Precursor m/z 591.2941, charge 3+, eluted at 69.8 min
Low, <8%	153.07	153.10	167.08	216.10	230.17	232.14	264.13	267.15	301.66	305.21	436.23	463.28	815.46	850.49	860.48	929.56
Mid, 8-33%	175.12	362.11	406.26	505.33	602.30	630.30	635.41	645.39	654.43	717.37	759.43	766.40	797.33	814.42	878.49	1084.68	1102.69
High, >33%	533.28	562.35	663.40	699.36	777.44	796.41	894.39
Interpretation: [TMTpro]-TVGTNTPPS[Phospho]PGFGR, 99%
PTMs: a TMTpro tag on the N-terminus and phosphorylation on S9; Chemical formula: C68[13C]7H120N19[15N]2O26P; Mass error: -1.2 ppm; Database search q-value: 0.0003; Observed mass: 1770.860 Da
What each peak is: y1 = 175.12, internal TN = 216.10, y2 = 232.14, y5++ = 267.15, y6-H3PO4++ = 301.66, cleaved tag = 305.21, internal PPS[Phospho] = 362.11, b1 = 406.26, y4 = 436.23, b2 = 505.33, y5 = 533.28, b3 = 562.35, y6-H3PO4 = 602.30, a4 = 635.41, b4-H2O = 645.39, b4 = 663.40, y7-H3PO4 = 699.36, b5-H2O = 759.43, b5 = 777.44, y8-H3PO4 = 796.41, y7 = 797.33, a6 = 850.49, b6-H2O = 860.48, b6 = 878.49, y8 = 894.39

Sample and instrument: The analysed material came from Rattus norvegicus. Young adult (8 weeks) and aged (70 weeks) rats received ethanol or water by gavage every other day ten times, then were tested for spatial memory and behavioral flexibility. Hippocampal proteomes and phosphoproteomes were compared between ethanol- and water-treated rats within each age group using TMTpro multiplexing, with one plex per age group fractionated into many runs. Conditions of this sample: material: hippocampus; time: young adult (8 weeks old at start); extract: phosphopeptide enrichment; tmt mix: ethanol gavage and water gavage rats; fraction: 3. Protease: trypsin. The mass spectrometer used for acquisition was Q Exactive HF.